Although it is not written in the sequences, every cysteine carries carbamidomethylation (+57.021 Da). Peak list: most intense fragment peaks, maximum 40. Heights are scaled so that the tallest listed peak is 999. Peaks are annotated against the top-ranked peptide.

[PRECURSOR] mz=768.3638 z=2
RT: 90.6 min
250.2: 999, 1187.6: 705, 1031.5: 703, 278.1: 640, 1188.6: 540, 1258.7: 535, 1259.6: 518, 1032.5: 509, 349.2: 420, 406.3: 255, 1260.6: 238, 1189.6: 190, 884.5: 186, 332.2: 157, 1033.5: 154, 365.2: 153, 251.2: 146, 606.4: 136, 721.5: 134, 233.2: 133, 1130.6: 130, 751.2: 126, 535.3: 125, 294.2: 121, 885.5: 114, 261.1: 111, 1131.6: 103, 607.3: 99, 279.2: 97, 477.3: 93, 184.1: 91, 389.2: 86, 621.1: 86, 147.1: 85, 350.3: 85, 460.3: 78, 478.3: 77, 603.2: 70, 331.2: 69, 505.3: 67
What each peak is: 147.1 (y1), 294.2 (y2), 365.2 (y3), 478.3 (y4), 535.3 (y5), 606.4 (y6), 721.5 (y7), 884.5 (y8), 1031.5 (y9), 1130.6 (y10), 1187.6 (y11), 1258.7 (y12), 278.1 (b2), 349.2 (b3), 406.3 (b4), 505.3 (b5), 460.3 (y4-H2O), 621.1 (y12-H2O++), 261.1 (b2-NH3), 331.2 (b3-H2O), 332.2 (b3-NH3), 389.2 (b4-NH3), 250.2 (a2), 477.3 (a5), 350.3 (b3 M+1), 885.5 (y8 M+1), 1032.5 (y9 M+1), 1131.6 (y10 M+1), 1188.6 (y11 M+1), 1259.6 (y12 M+1)
Top candidate: NYAGVFM[Dioxidation]DAGLAFK (confidence 90%)
Elemental formula: C70H102N16O21S
Precursor error: +0.3 ppm
Cleavages seen: 12 of 13
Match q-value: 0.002
Residues whose order the peaks leave open: N1-Y2

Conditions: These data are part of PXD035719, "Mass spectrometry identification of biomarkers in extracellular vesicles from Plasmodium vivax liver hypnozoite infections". Recorded for this sample: material: plasma extracellular vesicles. Digestion of the proteins employed trypsin. Note that the data were acquired on Orbitrap Fusion Lumos with HCD fragmentation. Low-resolution MS/MS; allow 0.5 m/z on fragment masses.